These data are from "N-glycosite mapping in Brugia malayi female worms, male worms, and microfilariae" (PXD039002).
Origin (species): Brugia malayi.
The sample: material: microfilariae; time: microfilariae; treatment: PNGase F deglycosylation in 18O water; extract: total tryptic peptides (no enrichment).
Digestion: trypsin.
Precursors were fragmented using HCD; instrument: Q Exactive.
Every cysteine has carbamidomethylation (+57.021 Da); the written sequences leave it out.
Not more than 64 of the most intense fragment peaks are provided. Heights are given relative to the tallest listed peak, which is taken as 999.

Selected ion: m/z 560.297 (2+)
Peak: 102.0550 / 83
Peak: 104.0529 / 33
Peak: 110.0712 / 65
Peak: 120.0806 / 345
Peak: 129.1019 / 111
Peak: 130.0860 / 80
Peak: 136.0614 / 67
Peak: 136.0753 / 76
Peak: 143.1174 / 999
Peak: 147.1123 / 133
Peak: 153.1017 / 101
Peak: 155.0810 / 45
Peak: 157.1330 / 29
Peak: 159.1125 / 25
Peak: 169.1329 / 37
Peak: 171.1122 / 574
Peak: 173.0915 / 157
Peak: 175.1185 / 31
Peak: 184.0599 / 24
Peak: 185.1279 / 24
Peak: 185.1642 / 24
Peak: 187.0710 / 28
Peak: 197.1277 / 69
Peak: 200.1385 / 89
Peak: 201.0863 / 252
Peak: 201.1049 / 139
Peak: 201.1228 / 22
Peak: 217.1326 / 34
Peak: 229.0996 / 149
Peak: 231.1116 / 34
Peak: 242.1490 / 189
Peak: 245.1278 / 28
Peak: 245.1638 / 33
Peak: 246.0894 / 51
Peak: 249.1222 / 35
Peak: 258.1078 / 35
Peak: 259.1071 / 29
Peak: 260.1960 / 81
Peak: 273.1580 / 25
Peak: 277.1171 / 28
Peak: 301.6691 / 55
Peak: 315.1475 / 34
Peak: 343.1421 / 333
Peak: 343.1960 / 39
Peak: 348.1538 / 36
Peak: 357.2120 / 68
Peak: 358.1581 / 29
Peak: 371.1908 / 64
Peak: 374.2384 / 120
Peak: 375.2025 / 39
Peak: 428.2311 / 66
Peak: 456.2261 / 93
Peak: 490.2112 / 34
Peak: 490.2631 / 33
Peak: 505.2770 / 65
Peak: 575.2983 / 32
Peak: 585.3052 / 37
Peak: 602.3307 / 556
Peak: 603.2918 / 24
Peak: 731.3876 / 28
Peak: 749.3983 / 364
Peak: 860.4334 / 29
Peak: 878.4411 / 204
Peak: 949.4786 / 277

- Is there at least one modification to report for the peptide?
  Negative.

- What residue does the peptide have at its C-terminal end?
  That is lysine (K).

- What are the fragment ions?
  m/z 102.0550: E immonium
m/z 104.0529: M immonium
m/z 120.0806: F immonium
m/z 129.1019: y1-18
m/z 130.0860: y1-17
m/z 143.1174: a2
m/z 147.1123: y1
m/z 153.1017: b2-18
m/z 157.1330: internal LA-28
m/z 171.1122: b2
m/z 173.0915: internal AE-28
m/z 185.1279: internal LA
m/z 201.0863: internal AE
m/z 201.1049: internal PM-28
m/z 217.1326: internal FP-28
m/z 229.0996: internal PM
m/z 242.1490: b3
m/z 245.1278: internal FP
m/z 246.0894: internal MN
m/z 249.1222: internal EF-28
m/z 259.1071: internal EF-18
m/z 260.1960: y2
m/z 277.1171: internal EF
m/z 301.6691: y5^2
m/z 343.1421: internal PMN
m/z 343.1960: a4
m/z 348.1538: internal AEF
m/z 357.2120: y3-17
m/z 371.1908: b4
m/z 374.2384: y3
m/z 375.2025: y6^2
m/z 456.2261: internal PMNL
m/z 490.2112: internal FPMN
m/z 505.2770: y4
m/z 585.3052: y5-17
m/z 602.3307: y5
m/z 749.3983: y6
m/z 860.4334: y7-18
m/z 878.4411: y7
m/z 949.4786: y8

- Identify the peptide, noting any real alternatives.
  GLAEFPMNLK
Assignment confidence: 0.99
Other candidates: none in contention

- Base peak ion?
  m/z 143.1174: a2, the first 2 residues (GL), charge 1+, minus CO.

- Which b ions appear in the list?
  b2, b3 and b4.

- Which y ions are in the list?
  y1, y2, y3, y4, y5, y6, y7 and y8.